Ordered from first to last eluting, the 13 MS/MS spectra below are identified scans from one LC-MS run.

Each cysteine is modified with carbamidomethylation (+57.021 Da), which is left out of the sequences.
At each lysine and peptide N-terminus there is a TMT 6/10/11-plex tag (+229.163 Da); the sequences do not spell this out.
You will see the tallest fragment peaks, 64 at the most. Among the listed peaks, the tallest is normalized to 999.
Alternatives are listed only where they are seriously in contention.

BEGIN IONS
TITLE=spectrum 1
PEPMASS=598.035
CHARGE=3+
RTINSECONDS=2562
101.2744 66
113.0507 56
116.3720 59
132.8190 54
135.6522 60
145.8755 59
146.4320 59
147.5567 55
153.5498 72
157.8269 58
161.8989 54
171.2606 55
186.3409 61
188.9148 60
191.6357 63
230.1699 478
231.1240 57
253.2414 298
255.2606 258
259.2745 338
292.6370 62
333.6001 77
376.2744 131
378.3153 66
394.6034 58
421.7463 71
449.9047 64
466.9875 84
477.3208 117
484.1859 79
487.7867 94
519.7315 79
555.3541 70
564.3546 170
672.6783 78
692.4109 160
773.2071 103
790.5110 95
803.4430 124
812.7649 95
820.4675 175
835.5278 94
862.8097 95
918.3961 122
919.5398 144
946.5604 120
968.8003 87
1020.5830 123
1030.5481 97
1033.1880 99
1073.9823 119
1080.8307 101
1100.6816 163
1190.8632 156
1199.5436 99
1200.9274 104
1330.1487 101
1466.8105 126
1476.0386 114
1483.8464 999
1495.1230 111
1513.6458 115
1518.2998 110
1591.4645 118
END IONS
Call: QGKVTQNTTK (confidence 0.90)
Bond coverage: 5 of 9
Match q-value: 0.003
Species: Mytilus galloprovincialis
Ions assigned:
intact tag 230.1699
y1 376.2744
y2 477.3208
y4 692.4109
y5-NH3 803.4430
y5 820.4675
y7 1020.5830
b6 1100.6816

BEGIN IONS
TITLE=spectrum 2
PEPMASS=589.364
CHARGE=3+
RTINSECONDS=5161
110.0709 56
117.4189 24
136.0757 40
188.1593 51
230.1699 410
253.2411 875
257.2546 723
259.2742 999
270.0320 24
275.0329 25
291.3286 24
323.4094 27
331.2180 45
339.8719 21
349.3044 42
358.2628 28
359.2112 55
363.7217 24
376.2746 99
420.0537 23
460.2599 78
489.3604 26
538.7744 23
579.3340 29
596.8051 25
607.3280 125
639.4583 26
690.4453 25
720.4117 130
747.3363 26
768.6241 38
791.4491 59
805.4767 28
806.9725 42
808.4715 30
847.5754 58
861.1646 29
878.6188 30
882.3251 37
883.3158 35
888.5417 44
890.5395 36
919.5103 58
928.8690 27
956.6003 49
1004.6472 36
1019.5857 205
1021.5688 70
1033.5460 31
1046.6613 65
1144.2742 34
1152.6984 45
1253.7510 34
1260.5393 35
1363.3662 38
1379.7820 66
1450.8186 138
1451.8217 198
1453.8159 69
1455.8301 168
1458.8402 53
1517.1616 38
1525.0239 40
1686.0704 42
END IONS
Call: ETFLAQNKK (confidence 0.90)
Bond coverage: 8 of 8
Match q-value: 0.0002
Species: Mytilus galloprovincialis
Ions assigned:
intact tag 230.1699
a1 331.2180
y1-H2O 358.2628
b1 359.2112
y1 376.2746
b2 460.2599
a3 579.3340
b3 607.3280
b4 720.4117
b5 791.4491
y3 847.5754
b6 919.5103
b7 1033.5460
y5 1046.6613

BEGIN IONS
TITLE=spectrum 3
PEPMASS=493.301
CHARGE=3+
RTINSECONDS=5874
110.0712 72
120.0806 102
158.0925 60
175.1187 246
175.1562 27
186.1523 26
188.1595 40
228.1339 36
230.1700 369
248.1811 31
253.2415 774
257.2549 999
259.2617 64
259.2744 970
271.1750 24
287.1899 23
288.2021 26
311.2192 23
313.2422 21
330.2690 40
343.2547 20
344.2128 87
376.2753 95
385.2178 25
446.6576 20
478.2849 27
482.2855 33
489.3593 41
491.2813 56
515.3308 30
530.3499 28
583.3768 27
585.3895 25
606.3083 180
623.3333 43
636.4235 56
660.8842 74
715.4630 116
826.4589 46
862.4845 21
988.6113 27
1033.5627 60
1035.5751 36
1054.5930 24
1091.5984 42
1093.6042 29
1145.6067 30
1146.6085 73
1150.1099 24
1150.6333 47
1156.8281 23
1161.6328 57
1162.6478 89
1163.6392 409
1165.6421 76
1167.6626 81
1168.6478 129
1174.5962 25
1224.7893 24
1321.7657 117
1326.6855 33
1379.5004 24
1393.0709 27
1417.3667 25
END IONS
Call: NFDKLNIR (confidence 0.90)
Bond coverage: 6 of 7
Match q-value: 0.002
Species: Mytilus galloprovincialis
Ions assigned:
imm F 120.0806
y1-NH3 158.0925
y1 175.1187
intact tag 230.1700
y2-NH3 271.1750
y2 288.2021
b1 344.2128
y3-NH3 385.2178
b4 2+ 482.2855
b2 491.2813
y4 515.3308
b3 606.3083

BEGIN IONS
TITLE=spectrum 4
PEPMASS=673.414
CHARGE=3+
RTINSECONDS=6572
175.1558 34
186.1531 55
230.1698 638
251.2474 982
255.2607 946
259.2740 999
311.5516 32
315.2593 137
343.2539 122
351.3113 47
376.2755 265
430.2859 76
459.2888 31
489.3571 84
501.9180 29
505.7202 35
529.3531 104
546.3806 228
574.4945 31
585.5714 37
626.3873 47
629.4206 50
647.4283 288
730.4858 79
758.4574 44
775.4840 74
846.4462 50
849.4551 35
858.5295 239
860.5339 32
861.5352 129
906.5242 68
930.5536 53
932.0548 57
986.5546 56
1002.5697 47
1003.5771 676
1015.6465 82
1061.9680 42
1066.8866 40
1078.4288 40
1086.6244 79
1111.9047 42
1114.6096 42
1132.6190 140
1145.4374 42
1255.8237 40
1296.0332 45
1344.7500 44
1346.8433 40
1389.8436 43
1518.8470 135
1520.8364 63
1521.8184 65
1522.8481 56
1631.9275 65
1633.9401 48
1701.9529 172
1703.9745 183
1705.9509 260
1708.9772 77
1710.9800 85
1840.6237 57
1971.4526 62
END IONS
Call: ISVKEPMQTGIK (confidence 0.99)
Bond coverage: 11 of 11
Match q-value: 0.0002
Species: Mytilus galloprovincialis
Ions assigned:
intact tag 230.1698
a1 315.2593
b1 343.2539
y1 376.2755
b2 430.2859
y2 489.3571
b3 529.3531
y3 546.3806
y4-H2O 629.4206
y4 647.4283
y5-NH3 758.4574
y5 775.4840
y6 906.5242
y7-NH3 986.5546
y7 1003.5771
b5 1015.6465
y8-H2O 1114.6096
y8 1132.6190

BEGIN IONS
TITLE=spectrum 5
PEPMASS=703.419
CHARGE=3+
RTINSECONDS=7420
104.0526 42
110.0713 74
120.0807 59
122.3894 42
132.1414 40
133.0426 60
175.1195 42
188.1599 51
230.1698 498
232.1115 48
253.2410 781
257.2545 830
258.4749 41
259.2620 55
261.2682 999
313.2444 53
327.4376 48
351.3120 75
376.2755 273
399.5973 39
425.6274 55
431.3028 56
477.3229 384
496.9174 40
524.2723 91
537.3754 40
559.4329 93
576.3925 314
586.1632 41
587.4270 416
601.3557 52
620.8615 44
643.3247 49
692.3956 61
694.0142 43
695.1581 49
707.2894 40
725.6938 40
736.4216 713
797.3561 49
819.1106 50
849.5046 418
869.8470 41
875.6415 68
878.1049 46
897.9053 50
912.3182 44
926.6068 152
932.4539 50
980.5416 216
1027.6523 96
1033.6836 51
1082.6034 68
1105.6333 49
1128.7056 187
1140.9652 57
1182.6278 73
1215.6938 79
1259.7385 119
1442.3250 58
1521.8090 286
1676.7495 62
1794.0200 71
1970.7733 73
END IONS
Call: KPLETTMLCVTK (confidence 0.99)
Bond coverage: 9 of 11
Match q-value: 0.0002
Species: Mytilus galloprovincialis
Ions assigned:
imm M 104.0526
imm C(cam) 133.0426
intact tag 230.1698
y1 376.2755
y2 477.3229
a1 559.4329
y3 576.3925
b1 587.4270
y4 736.4216
y5 849.5046
b4 926.6068
y6 980.5416
b5 1027.6523
b6 1128.7056
b7 1259.7385
y11 1521.8090

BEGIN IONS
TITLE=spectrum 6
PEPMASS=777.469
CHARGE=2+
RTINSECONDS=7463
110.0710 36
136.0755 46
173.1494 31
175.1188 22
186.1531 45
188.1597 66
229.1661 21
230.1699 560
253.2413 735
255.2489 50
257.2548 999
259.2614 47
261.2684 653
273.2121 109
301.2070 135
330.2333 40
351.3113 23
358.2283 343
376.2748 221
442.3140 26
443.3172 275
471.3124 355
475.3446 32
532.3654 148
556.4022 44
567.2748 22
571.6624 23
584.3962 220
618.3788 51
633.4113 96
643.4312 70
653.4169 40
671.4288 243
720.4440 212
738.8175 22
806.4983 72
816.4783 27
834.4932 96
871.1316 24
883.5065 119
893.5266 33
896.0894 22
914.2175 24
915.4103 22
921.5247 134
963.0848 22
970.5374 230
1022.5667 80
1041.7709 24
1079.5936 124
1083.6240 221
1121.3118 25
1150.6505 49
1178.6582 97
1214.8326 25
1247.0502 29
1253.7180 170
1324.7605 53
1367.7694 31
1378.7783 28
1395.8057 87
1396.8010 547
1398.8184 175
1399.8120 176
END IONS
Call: AGILSYSTGVK (confidence 0.99)
Bond coverage: 10 of 10
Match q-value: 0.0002
Species: Mytilus galloprovincialis
Ions assigned:
imm Y 136.0755
intact tag 230.1699
a1 273.2121
b1 301.2070
a2 330.2333
b2 358.2283
y1 376.2748
a3 443.3172
b3 471.3124
y2 475.3446
y3 532.3654
a4 556.4022
b4 584.3962
y4 633.4113
a5 643.4312
b5-H2O 653.4169
b5 671.4288
y5 720.4440
a6 806.4983
b6-H2O 816.4783
b6 834.4932
y6 883.5065
a7 893.5266
b7 921.5247
y7 970.5374
b8 1022.5667
b9 1079.5936
y8 1083.6240
b10 1178.6582
y10 1253.7180

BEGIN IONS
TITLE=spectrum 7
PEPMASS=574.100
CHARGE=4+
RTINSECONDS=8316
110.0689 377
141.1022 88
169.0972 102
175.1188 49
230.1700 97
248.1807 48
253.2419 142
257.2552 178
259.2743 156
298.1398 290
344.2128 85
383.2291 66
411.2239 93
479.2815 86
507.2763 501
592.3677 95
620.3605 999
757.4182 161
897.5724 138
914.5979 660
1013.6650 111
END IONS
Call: NYLHLPAEIVPATLKR (confidence 0.90)
Bond coverage: 7 of 15
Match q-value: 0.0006
Ions assigned:
imm H 110.0689
internal PA-CO 141.1022
internal PA 169.0972
y1 175.1188
intact tag 230.1700
internal PAE 298.1398
b1 344.2128
internal PATL 383.2291
internal LPAE 411.2239
a2 479.2815
b2 507.2763
a3 592.3677
b3 620.3605
b4 757.4182
y6-NH3 897.5724
y6 914.5979
y7 1013.6650

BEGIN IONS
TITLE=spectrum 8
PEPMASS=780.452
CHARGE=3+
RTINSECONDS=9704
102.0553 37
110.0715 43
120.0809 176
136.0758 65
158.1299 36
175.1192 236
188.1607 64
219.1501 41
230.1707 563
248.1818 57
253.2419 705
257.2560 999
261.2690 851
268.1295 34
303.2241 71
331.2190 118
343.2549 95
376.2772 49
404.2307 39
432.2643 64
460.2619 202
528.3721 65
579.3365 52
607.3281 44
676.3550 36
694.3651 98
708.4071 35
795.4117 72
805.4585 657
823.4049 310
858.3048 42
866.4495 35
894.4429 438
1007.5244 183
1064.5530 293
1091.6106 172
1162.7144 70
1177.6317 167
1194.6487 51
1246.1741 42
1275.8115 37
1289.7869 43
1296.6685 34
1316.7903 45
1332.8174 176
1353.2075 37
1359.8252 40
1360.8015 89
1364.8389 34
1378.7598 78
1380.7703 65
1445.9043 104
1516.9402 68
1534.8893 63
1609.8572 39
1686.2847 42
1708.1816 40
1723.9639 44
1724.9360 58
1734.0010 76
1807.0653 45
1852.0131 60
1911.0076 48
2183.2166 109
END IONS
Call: TEFSEALGLKPTSVFVR (confidence 0.99)
Bond coverage: 12 of 16
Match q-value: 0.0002
Species: Mytilus galloprovincialis
Ions assigned:
imm E 102.0553
imm F 120.0809
y1 175.1192
intact tag 230.1707
a1 303.2241
b1 331.2190
y3-NH3 404.2307
a2 432.2643
b2 460.2619
internal GLK 528.3721
a3 579.3365
b3 607.3281
b4-H2O 676.3550
b4 694.3651
y6 708.4071
a5 795.4117
y7 805.4585
b5 823.4049
a6 866.4495
b6 894.4429
b7 1007.5244
b8 1064.5530
y8 1162.7144
b9 1177.6317
y9 1275.8115
y10 1332.8174
y11 1445.9043
y12 1516.9402
b10 1534.8893

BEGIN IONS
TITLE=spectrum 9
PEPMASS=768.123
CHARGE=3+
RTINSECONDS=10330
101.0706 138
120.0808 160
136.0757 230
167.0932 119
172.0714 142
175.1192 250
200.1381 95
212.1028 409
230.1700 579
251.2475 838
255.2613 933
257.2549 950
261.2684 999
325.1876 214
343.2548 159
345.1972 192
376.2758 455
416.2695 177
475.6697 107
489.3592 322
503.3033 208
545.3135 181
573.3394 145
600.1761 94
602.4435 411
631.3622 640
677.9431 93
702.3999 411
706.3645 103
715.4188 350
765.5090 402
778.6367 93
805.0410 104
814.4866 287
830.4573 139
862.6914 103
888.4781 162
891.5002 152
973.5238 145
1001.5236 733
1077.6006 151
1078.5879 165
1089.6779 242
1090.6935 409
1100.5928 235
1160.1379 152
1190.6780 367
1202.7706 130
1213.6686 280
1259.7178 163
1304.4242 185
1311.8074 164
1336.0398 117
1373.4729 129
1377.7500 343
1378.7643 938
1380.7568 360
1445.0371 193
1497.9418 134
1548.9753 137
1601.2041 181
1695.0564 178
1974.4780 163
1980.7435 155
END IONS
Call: SVSQAQGNVLPNLYLIK (confidence 0.99)
Bond coverage: 12 of 16
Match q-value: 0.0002
Species: Mytilus galloprovincialis
Ions assigned:
imm Q 101.0706
imm Y 136.0757
intact tag 230.1700
internal LPN 325.1876
y1 376.2758
b2 416.2695
y2 489.3592
b3 503.3033
y3 602.4435
b4 631.3622
b5 702.3999
y4 765.5090
b6 830.4573
a8 973.5238
b8 1001.5236
y7 1089.6779
b9 1100.5928
y8 1202.7706
b10 1213.6686

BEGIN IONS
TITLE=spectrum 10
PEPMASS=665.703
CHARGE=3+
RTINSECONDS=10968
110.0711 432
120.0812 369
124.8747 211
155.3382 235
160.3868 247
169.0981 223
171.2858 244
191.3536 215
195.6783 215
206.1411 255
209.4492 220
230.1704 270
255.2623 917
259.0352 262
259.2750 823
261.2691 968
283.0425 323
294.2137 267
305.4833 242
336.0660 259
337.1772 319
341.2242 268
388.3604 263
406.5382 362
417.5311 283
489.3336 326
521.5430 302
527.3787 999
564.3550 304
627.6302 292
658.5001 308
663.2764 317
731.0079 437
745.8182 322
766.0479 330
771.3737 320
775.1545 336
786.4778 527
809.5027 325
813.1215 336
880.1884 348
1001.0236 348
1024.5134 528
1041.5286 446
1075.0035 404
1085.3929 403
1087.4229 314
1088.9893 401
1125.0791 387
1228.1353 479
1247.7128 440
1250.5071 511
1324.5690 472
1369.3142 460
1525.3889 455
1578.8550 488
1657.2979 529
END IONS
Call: ALLMQPAQYDAYLLR (confidence 0.90)
Bond coverage: 4 of 14
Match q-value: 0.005
Ions assigned:
intact tag 230.1704
b3 527.3787
y4 564.3550
b5 786.4778
y8-NH3 1024.5134
y8 1041.5286

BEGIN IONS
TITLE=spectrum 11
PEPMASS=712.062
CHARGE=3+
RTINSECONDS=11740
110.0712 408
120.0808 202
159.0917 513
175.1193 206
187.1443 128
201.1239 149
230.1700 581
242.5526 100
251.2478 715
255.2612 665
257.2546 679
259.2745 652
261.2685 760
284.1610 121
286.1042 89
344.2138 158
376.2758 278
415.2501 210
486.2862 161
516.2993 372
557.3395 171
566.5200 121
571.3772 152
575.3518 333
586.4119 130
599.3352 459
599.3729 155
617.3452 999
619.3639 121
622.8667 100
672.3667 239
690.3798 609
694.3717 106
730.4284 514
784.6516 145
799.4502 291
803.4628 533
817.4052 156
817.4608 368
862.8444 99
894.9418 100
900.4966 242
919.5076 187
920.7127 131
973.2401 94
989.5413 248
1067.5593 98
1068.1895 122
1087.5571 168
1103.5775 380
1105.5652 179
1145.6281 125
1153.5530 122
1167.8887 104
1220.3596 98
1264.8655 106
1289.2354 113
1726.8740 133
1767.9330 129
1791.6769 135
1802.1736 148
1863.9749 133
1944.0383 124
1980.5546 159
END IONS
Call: NATTLSTLNWLDTSLVR (confidence 0.99)
Bond coverage: 12 of 16
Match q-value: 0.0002
Species: Mytilus galloprovincialis
Ions assigned:
imm W 159.0917
y1 175.1193
internal LS 201.1239
intact tag 230.1700
b1 344.2138
b2 415.2501
b3 516.2993
y5-H2O 557.3395
y5 575.3518
b4-H2O 599.3352
b4 617.3452
y6-H2O 672.3667
y6 690.3798
y12-NH3 2+ 694.3717
b5 730.4284
b6-H2O 799.4502
y7 803.4628
b6 817.4608
b7-H2O 900.4966
y8 989.5413
y9 1103.5775
b9 1145.6281

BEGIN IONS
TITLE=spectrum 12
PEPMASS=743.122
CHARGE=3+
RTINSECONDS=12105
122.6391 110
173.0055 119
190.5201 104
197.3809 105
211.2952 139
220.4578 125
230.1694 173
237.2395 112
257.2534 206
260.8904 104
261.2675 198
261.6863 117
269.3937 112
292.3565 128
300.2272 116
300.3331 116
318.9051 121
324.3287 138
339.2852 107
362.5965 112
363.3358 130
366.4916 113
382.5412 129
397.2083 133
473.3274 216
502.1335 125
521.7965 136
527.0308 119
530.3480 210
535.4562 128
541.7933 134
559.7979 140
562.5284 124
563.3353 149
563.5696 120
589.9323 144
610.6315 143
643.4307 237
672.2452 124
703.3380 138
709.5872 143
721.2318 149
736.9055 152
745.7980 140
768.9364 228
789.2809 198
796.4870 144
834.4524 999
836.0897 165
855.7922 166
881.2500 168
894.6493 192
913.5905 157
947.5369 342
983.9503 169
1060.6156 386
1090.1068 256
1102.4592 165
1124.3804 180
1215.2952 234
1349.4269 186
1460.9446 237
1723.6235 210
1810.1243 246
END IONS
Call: YVAVGDILPINTVIGPK (confidence 0.90)
Bond coverage: 7 of 16
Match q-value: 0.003
Species: Mytilus galloprovincialis
Ions assigned:
intact tag 230.1694
y2 473.3274
y3 530.3480
b3 563.3353
y4 643.4307
b6 834.4524
b7 947.5369
b8 1060.6156

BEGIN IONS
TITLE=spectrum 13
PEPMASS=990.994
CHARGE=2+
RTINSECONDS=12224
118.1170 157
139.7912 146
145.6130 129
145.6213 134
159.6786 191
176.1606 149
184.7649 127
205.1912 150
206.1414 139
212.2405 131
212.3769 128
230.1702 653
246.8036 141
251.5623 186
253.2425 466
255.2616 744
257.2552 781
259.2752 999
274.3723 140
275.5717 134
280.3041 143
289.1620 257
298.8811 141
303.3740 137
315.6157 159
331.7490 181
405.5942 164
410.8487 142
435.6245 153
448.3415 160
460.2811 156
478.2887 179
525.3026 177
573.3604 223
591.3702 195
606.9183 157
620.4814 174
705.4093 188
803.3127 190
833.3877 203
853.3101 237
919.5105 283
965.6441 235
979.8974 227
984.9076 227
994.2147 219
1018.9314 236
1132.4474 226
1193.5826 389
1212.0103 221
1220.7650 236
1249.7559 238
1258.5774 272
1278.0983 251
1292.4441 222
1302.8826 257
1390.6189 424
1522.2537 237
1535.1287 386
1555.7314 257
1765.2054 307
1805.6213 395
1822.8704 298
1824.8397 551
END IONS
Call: FTINDVCNWLAENR (confidence 0.90)
Bond coverage: 6 of 13
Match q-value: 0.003
Species: Mytilus galloprovincialis
Ions assigned:
intact tag 230.1702
y2 289.1620
b2-H2O 460.2811
b2 478.2887
b3-H2O 573.3604
b3 591.3702
b4 705.4093
b6 919.5105
b8 1193.5826
y11 1390.6189

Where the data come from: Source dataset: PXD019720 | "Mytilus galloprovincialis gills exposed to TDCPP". The specimen is from Mytilus galloprovincialis. Sample details: run type: fraction series; material: gills; mixed conditions: control, solvent control (acetone) and TDCPP 10 µg/L at 7 and 28 days; extract: high pH reversed-phase peptide fraction; fraction: fraction 7. Cleaved with trypsin. Measured on LTQ Orbitrap Elite.